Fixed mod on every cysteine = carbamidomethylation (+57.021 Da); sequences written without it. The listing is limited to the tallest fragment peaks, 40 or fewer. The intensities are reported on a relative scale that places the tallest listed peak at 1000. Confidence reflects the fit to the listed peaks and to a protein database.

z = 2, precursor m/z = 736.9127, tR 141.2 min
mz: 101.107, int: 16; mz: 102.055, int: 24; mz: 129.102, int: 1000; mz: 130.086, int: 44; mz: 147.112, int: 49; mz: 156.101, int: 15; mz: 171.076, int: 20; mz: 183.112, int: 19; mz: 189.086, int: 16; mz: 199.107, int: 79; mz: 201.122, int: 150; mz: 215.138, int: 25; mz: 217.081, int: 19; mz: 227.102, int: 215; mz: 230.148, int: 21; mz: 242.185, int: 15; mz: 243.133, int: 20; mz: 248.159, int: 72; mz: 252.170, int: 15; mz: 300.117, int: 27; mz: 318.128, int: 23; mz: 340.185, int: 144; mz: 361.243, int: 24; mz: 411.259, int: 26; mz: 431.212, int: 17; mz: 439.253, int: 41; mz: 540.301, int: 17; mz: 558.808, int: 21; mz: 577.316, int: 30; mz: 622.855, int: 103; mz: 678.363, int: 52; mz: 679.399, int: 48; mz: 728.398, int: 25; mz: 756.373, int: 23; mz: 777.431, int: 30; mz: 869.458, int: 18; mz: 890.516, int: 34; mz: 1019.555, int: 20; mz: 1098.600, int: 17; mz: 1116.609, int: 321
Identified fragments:
129.102,y1-H2O
1116.609,y10
227.102,int PE
201.122,a2
340.185,b3-NH3
622.855,y11++
199.107,int PE-CO
248.159,y2
678.363,y6
147.112,y1
679.399,y12++
130.086,y1-NH3
439.253,int PELV
890.516,y8
777.431,y7
577.316,y5
300.117,int TSE-H2O
215.138,int LT
728.398,precursor-NH3++
102.055,imm E
361.243,y3
318.128,int TSE
230.148,y2-H2O
558.808,y10++
1019.555,y9
243.133,int EL
171.076,int TS-H2O
217.081,int SE
1098.600,y10-H2O
540.301,int PELVT
431.212,int TSEL
101.107,imm K
189.086,int TS
242.185,int IK
Candidates, best first:
1. DIKPELVTSELTK [secure, 99%]
PTMs: none; Formula: C65H113N15O23; Calculated mass: 1471.8134 Da; Precursor error: -1.7 ppm; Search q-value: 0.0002; Residues the ladder does not order: S9-E10

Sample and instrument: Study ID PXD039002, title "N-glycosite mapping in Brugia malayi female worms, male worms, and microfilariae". The biological material was derived from Brugia malayi. Peptides were generated by digestion with trypsin. The mass spectrometer used for acquisition was Q Exactive.